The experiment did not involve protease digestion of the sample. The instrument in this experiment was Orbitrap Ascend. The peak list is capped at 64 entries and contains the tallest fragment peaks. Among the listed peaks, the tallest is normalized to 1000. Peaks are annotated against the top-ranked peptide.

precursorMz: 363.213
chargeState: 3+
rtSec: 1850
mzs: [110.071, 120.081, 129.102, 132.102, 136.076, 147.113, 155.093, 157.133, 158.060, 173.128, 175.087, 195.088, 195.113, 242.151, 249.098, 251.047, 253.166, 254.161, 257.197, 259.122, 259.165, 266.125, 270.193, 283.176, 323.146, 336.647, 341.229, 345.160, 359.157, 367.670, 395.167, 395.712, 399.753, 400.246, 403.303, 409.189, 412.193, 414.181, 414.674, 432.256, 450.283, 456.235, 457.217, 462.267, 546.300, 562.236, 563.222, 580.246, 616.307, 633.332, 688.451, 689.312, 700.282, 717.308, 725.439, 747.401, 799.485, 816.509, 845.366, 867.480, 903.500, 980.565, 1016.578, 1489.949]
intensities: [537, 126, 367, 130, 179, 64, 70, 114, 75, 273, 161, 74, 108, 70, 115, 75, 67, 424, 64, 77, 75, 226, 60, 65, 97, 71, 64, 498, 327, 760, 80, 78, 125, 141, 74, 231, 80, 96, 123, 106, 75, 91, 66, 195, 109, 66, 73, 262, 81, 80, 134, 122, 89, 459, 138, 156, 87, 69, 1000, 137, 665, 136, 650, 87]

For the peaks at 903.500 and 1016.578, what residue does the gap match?
Observed difference: 113.078. Matching residue: leucine or isoleucine (L/I). Residue mass: 113.084.

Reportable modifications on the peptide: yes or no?
No, none.

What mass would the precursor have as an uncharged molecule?
The m/z less the proton mass (1.00728), all multiplied by 3, is 1086.617 Da.

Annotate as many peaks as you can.
y1 (132.102); y4 (462.267); y7 (747.401); y8 (903.500); y9 (1016.578); b3 (341.229); a2 (157.133)

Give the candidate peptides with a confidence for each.
ALRPSTSRSL
Chance of being right: 0.99
Close rivals: none close
Likely co-fragmented peptide: HQEQGHQLL (3+, m/z 363.85): b2 (266.125); b3 (395.167); b5 (580.246); b6 (717.308); b7 (845.366)